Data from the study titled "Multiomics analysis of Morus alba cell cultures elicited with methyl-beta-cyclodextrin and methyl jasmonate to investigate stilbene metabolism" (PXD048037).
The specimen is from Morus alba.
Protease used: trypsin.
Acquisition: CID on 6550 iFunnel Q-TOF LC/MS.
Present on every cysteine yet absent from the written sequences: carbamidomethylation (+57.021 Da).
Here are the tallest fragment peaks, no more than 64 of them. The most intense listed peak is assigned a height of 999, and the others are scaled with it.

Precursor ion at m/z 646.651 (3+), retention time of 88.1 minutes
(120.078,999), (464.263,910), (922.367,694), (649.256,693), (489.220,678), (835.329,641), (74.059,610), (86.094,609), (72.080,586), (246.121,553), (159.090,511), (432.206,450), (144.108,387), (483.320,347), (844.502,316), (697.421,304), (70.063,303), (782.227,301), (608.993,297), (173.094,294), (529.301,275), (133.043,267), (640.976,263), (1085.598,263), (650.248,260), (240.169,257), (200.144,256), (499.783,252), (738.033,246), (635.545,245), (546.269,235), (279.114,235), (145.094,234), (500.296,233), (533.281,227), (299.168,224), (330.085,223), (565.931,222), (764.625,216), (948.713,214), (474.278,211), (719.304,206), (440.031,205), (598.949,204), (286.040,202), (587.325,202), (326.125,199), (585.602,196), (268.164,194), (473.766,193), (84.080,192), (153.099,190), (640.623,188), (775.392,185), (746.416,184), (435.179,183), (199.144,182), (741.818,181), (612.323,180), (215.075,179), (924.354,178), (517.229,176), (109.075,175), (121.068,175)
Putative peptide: K(+43.01)LVVVDFTASWCGPCR
P(correct): 85%
Mods: carbamylation on K1 | Protein match: Thioredoxin H-type 1 (L484_021898, W9S3Z3) | Order not shown by the fragments: K1-V4, V5-D6, T8-A9, P14-R16
Annotation: 70.063 imm. P, 72.080 imm. V, 74.059 imm. T, 86.094 imm. L/I, 120.078 imm. F, 133.043 imm. C(cam), 159.090 imm. W, 173.094 int TA, 199.144 int VV, 268.164 b2-NH3, 432.206 y3, 464.263 b8-H2O++, 483.320 b4, 489.220 y4, 499.783 b9-H2O++, 640.976 parent-NH3+++, 649.256 y5, 697.421 b6, 719.304 y12-H2O++, 835.329 y6, 844.502 b7, 922.367 y7, 1085.598 b10-H2O